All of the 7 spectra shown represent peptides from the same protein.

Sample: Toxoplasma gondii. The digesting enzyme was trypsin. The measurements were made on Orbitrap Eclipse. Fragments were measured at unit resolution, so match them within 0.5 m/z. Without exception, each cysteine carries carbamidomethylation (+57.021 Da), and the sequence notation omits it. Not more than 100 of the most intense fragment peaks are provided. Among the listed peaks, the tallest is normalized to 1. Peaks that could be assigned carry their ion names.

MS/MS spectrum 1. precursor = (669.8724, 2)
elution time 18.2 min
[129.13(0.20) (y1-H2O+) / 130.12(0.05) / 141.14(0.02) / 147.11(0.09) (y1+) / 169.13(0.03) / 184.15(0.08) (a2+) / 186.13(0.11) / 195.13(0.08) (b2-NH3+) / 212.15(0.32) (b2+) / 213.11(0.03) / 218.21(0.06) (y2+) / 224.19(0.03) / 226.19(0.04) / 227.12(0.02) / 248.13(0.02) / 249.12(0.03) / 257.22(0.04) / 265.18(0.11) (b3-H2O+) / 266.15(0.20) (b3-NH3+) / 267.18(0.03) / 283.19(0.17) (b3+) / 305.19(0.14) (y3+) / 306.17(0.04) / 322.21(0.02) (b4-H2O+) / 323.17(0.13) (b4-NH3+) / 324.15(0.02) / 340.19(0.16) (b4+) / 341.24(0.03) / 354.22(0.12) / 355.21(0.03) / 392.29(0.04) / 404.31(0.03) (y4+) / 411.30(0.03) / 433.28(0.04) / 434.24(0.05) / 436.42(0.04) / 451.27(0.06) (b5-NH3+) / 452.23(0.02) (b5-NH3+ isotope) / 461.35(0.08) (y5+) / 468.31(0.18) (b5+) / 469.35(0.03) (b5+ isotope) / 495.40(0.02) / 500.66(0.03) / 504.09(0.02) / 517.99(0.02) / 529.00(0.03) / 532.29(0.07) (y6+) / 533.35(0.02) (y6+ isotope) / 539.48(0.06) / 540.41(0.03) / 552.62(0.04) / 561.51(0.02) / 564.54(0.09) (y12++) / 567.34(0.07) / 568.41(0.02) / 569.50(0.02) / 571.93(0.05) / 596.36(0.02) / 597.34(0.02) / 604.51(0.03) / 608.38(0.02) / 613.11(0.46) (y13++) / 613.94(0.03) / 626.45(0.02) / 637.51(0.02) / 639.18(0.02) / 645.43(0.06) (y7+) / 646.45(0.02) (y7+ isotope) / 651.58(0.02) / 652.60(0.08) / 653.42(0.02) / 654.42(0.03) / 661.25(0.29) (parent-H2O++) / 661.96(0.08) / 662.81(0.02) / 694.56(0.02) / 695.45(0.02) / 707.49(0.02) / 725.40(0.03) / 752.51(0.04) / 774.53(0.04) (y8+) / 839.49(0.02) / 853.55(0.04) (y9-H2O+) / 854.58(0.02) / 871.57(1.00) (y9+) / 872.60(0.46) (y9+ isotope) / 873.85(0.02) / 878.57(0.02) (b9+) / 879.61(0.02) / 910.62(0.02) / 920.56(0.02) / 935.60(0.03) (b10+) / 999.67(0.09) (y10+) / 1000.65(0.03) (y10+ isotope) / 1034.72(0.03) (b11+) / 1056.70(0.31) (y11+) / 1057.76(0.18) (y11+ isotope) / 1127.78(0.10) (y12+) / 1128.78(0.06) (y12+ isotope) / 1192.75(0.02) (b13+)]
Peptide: NPAGKPELAGVSAK
Reliability: almost certain, 99%

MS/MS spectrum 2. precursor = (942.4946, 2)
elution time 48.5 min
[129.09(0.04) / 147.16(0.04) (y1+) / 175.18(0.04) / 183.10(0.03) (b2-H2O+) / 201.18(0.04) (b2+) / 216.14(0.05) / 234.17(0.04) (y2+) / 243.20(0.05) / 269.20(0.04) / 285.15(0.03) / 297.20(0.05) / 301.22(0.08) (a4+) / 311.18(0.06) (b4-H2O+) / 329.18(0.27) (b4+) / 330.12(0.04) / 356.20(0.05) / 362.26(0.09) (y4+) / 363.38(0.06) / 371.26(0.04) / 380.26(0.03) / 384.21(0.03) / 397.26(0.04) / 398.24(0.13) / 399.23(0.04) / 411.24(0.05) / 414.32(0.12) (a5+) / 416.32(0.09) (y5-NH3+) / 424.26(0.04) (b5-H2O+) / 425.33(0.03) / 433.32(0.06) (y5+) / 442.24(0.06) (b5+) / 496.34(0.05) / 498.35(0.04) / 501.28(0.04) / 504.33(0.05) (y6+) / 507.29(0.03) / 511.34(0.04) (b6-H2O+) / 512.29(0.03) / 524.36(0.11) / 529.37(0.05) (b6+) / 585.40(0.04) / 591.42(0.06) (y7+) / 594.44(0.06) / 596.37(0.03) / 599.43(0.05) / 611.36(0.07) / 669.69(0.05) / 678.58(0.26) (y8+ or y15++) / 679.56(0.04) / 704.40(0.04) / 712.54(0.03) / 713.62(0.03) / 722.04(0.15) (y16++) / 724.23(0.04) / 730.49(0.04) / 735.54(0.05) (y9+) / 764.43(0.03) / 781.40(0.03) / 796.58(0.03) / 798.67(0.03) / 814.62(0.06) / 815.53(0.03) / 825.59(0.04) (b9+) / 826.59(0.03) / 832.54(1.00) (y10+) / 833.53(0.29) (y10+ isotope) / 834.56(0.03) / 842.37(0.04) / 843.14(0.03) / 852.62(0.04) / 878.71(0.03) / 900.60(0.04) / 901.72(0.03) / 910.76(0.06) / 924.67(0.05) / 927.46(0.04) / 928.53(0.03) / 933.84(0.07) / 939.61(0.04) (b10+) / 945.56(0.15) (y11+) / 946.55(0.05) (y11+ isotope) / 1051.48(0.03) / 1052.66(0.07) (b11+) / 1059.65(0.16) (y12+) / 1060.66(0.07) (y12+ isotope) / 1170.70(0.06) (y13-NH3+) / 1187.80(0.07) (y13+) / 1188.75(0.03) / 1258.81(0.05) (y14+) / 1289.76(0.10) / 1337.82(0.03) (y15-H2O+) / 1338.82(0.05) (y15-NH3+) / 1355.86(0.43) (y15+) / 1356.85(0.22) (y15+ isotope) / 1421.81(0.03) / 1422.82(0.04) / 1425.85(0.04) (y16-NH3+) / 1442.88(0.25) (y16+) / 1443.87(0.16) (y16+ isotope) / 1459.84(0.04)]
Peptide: ISAGISPAQNLPGSSAAGASK
Reliability: almost certain, 99%

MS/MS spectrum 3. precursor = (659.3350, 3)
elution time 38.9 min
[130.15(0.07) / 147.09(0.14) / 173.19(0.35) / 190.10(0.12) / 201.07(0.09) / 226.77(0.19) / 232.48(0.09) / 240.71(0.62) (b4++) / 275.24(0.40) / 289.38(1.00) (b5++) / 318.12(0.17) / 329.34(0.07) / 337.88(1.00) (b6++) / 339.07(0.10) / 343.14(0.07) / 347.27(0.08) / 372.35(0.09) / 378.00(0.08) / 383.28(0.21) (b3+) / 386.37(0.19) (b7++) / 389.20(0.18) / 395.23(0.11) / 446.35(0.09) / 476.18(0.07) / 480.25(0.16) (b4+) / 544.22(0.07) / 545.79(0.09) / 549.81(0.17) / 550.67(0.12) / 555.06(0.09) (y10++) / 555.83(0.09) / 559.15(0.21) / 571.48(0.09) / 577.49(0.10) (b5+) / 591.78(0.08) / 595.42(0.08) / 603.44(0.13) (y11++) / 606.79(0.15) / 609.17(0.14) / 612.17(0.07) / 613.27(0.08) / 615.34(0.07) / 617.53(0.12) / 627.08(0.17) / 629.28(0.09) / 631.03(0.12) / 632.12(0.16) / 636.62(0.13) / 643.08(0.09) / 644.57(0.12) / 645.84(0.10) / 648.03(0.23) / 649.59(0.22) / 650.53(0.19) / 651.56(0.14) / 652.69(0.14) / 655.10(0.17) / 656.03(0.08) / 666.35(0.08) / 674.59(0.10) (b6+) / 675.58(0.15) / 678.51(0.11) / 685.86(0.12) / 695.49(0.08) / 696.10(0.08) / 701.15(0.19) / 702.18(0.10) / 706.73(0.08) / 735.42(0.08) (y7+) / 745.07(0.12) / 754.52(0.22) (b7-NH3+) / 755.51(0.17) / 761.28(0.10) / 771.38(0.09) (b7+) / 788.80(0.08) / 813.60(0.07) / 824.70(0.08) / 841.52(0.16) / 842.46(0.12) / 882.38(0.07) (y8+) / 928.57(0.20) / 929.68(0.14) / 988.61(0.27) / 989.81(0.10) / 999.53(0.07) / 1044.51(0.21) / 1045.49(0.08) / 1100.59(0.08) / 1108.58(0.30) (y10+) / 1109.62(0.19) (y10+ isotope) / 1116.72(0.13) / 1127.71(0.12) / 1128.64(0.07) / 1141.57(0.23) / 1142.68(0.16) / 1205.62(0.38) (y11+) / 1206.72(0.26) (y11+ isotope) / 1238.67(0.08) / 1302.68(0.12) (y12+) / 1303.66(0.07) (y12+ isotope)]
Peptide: IRLPPPPPPEM(ox)SESEGAR
Reliability: almost certain, 99%

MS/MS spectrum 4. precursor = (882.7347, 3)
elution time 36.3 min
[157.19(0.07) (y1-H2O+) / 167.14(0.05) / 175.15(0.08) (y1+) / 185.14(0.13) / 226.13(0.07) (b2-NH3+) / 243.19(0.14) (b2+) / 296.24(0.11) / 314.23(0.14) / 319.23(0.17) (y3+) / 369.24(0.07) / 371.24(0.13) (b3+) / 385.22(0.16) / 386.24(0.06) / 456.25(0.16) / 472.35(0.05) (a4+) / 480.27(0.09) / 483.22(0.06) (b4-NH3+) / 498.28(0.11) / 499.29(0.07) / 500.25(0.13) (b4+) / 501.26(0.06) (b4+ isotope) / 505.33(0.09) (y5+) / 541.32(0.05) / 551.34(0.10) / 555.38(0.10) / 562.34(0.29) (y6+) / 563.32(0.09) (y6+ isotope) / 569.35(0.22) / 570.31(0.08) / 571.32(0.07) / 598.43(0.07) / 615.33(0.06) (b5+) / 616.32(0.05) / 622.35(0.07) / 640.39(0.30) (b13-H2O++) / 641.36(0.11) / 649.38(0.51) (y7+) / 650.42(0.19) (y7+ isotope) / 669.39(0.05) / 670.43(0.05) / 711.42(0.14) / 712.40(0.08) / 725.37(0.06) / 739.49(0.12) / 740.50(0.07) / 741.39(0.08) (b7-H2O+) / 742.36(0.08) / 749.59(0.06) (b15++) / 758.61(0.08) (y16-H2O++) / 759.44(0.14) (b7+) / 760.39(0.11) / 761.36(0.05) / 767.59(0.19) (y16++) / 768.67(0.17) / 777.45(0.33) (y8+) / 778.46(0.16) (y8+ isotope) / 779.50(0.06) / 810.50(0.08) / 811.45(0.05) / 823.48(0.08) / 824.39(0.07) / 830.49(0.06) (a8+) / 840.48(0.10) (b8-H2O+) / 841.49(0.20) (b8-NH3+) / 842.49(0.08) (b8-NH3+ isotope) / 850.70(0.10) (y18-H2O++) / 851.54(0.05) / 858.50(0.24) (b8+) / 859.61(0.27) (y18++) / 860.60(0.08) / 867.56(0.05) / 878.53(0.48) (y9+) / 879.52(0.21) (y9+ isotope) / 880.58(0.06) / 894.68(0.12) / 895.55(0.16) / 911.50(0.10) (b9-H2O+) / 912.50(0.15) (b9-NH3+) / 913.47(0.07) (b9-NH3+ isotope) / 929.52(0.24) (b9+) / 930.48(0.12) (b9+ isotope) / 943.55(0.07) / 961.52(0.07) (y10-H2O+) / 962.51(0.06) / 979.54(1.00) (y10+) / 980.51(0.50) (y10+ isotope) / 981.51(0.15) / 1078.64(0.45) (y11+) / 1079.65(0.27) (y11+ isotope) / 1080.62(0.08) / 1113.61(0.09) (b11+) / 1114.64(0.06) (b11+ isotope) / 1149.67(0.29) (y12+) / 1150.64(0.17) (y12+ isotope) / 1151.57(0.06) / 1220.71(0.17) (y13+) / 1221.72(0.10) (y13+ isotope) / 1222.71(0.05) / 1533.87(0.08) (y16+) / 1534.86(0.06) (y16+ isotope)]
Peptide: NQQEDSGVAPSPSEAAVTTQSGGEGSR
Reliability: almost certain, 99%

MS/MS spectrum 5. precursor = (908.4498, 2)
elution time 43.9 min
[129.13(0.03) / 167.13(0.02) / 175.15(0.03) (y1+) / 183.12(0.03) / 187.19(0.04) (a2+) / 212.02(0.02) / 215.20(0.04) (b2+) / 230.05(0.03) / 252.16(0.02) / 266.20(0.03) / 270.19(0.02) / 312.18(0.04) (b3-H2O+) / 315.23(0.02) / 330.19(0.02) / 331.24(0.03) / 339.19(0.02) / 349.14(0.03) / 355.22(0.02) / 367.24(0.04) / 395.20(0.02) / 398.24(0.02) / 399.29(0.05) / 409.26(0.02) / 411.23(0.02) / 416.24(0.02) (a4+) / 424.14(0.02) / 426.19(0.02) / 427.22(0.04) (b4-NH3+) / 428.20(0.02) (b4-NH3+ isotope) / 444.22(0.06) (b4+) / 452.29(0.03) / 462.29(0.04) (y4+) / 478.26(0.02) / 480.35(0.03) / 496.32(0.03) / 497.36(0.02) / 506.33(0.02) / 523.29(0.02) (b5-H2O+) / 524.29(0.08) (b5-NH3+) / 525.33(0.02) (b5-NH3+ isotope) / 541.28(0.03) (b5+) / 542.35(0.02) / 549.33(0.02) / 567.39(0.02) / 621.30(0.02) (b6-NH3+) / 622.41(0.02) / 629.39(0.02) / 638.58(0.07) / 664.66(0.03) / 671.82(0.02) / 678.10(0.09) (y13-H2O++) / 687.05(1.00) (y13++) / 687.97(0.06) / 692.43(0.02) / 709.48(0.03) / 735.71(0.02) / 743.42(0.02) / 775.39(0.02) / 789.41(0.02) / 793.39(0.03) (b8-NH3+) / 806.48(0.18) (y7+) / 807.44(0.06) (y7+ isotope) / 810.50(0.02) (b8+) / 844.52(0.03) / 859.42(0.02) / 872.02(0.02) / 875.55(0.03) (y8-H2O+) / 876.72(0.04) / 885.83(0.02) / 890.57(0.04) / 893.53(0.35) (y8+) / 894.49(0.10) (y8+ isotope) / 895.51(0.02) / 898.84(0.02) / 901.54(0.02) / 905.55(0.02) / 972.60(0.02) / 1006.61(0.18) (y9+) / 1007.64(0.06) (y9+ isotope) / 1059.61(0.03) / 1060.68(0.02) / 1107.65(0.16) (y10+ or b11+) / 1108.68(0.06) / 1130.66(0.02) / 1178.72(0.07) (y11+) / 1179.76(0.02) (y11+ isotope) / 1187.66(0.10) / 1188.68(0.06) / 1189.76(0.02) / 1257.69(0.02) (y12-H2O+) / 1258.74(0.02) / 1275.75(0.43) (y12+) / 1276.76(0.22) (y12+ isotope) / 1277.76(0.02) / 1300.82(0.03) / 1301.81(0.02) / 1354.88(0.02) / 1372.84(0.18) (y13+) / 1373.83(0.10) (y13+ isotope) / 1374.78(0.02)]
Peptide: LTDNPPATISPSCTSVR
Reliability: almost certain, 99%

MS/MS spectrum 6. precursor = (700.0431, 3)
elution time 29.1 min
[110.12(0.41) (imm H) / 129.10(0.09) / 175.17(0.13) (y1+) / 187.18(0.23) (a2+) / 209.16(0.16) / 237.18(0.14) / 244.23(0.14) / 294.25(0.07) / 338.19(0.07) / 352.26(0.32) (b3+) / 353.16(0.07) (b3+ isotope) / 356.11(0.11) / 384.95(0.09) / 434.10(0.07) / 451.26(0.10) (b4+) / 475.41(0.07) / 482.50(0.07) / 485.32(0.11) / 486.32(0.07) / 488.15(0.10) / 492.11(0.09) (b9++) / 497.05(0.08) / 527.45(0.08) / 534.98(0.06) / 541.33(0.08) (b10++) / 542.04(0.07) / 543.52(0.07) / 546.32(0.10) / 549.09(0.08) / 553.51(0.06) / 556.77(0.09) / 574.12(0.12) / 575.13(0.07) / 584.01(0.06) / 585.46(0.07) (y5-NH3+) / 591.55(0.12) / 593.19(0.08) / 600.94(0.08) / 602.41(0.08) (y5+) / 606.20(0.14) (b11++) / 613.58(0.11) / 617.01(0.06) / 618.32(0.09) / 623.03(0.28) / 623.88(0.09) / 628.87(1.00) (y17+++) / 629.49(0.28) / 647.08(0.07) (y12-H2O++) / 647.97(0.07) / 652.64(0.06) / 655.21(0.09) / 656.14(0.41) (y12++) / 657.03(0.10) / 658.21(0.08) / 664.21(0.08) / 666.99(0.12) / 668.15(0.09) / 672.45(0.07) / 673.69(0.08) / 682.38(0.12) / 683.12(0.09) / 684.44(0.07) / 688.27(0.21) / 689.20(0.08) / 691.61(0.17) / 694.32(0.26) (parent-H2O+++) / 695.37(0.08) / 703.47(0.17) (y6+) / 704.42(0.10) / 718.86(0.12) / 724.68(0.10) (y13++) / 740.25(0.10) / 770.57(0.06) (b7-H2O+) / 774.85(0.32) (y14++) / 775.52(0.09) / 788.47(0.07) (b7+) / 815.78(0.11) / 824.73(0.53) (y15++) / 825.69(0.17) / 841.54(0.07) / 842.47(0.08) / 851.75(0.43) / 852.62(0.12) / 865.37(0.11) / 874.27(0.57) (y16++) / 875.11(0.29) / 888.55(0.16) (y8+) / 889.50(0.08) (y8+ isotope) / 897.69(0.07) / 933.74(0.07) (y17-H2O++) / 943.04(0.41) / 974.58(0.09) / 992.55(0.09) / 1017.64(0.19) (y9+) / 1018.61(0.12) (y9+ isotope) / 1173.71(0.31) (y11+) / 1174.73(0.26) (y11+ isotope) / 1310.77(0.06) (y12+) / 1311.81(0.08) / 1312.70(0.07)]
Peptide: TLHVVTHHGVENATQSVLR
Reliability: almost certain, 99%

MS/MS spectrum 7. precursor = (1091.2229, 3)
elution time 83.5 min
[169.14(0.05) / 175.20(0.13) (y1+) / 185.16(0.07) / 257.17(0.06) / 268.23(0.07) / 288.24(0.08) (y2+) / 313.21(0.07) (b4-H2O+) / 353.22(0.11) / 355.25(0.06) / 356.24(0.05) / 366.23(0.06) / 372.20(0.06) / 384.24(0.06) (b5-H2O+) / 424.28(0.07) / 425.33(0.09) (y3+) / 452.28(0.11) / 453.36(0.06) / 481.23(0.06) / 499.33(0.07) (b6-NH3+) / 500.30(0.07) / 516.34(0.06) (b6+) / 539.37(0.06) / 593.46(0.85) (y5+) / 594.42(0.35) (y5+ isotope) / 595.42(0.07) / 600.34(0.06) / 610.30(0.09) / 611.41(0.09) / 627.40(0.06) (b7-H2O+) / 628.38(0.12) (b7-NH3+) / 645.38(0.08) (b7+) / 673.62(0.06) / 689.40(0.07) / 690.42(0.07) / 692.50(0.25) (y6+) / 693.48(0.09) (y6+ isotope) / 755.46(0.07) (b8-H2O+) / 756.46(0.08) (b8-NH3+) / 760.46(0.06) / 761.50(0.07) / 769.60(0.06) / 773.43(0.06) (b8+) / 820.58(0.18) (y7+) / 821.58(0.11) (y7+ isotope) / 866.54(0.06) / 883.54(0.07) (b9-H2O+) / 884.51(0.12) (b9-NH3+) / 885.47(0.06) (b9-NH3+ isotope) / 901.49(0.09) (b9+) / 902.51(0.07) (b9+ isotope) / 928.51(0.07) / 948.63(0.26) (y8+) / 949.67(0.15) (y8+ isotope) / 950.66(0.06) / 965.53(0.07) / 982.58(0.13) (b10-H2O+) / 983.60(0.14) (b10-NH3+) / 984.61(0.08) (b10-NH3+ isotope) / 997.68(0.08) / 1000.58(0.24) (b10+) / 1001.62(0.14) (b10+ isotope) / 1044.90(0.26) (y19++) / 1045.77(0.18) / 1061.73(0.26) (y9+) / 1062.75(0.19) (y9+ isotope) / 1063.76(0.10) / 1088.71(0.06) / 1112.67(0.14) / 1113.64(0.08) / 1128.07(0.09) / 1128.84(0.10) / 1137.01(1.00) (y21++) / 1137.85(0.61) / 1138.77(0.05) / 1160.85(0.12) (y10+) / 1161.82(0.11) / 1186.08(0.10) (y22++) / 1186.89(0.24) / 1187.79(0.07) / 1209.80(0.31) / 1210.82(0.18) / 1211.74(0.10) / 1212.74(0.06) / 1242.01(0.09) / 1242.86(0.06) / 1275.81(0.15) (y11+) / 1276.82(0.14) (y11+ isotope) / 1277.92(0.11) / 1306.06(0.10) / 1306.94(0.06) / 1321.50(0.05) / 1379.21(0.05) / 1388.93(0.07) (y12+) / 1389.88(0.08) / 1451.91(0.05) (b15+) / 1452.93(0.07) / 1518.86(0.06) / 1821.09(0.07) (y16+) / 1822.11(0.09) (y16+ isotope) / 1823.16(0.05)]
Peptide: AGTTANEQQVPSPAVSSEELDVLQQVPAHLR
Reliability: almost certain, 99%

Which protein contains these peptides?
Uncharacterized protein (TGME49_225690, S8G5U5).